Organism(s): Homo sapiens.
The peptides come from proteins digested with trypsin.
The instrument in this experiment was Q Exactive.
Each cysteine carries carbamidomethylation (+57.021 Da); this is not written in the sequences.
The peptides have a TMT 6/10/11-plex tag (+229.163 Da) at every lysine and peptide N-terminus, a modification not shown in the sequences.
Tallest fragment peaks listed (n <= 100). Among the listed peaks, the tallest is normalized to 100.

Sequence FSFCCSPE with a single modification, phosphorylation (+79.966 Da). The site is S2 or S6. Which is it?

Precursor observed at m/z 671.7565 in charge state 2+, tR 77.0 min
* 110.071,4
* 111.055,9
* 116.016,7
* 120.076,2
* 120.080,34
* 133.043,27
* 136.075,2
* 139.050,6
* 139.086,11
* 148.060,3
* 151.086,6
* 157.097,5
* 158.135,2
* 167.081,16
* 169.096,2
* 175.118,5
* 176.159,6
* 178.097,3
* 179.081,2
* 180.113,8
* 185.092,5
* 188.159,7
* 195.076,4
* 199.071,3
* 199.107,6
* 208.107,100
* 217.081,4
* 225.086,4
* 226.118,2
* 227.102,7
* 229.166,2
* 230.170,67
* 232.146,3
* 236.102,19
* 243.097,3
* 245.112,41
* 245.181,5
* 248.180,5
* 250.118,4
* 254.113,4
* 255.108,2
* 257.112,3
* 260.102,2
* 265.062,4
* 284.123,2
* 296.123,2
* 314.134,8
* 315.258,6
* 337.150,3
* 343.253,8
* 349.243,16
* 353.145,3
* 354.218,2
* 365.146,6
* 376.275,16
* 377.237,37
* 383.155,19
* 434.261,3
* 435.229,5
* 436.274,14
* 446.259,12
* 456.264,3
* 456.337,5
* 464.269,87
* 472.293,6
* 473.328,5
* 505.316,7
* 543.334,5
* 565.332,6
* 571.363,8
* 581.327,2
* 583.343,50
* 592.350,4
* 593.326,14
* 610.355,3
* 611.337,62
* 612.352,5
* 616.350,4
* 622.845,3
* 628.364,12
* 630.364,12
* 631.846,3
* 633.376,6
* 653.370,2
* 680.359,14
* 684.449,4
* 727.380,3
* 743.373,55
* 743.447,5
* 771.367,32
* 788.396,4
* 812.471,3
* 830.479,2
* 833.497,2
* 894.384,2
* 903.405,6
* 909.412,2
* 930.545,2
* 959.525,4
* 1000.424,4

Modified at S6: FSFCCS(ph)PE. The signal assigned to b2+ at 464.269, b3+ at 611.337 and b4+ at 771.367 is compatible with S6 and not with S2.

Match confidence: high
Fragment ions: 120.080 imm. F | 133.043 imm. C(cam) | 148.060 y1+ | 227.102 y2-H2O+ | 230.170 tag ion | 245.112 y2+ | 314.134 y3-H3PO4+ | 349.243 a1+ | 377.237 b1+ | 436.274 a2+ | 446.259 b2-H2O+ | 464.269 b2+ | 583.343 a3+ | 593.326 b3-H2O+ | 611.337 b3+ | 743.373 a4+ | 771.367 b4+ | 1000.424 b6-H3PO4+